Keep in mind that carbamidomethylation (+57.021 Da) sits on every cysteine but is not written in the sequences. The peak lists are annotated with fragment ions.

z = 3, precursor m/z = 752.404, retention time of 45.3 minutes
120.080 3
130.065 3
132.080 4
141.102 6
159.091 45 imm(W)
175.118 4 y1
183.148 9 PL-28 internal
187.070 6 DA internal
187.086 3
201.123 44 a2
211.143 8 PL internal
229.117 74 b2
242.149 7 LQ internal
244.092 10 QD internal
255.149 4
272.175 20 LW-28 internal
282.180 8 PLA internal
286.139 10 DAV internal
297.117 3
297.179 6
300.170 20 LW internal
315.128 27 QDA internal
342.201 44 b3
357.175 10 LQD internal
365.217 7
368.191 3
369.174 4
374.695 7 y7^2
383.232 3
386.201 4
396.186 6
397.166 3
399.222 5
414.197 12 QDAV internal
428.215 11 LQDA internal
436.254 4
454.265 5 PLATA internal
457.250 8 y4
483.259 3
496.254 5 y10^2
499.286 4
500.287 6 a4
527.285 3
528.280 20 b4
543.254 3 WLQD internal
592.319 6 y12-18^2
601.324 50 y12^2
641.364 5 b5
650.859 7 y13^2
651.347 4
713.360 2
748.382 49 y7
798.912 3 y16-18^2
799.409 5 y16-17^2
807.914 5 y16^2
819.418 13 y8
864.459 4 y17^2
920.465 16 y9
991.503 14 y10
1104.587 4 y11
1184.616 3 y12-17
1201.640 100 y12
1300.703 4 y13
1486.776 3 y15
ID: DLLWLQDAVPLATAPGHGPQR (98%)
Chemical formula: C102H159N29O29 | Calculated mass: 2254.1859 Da | Intensity explained: 89% | Protein: Tyrosine-protein kinase receptor UFO (AXL, P30530) | Location: 170-190 | Observed mass: 2254.190 Da | Residues whose order the peaks leave open: D1-L2, D7-A8, P15-H17, G18-Q20

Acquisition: Source organism: Homo sapiens. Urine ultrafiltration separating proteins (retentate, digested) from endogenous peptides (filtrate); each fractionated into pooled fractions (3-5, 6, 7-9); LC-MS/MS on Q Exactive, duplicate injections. Experimental condition: material: urine; clinical group: healthy; extract: protein fraction (ultrafiltration retentate, digested); fraction: fraction 6; method: LC-MS/MS, Q Exactive. Acquired with HCD fragmentation.